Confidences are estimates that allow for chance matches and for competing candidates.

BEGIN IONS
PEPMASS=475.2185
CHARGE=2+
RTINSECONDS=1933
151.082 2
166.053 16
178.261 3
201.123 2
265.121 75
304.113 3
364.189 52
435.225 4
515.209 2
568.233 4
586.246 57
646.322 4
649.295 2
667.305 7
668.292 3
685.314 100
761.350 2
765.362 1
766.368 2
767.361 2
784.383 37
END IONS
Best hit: TSDPNAVVM[+15.9949]
Probability correct: 0.99
Modified residues: oxidation on M9
Formula: C38H64N10O16S
Calculated monoisotopic mass: 948.4222 Da
Backbone bonds with an ion: 6 of 8
Observed mass: 948.422 Da
Ions assigned:
b7 685.314
y2 265.121
b6 586.246
y3 364.189
b8 784.383
y1 166.053
b7-H2O 667.305
y6 646.322
b6-H2O 568.233
y4 435.225
b7-NH3 668.292
b3 304.113
b8-NH3 767.361
b5 515.209
b8-H2O 766.368
y2-CH4SO 201.123
y7 761.350

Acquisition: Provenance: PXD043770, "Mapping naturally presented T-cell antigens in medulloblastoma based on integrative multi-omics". The origin of the sample is Homo sapiens. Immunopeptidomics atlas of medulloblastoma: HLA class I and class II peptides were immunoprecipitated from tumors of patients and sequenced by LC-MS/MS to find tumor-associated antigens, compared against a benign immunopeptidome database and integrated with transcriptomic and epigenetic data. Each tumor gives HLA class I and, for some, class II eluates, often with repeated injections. Protease: none. Recorded with CID fragmentation (instrument: Orbitrap Fusion Lumos).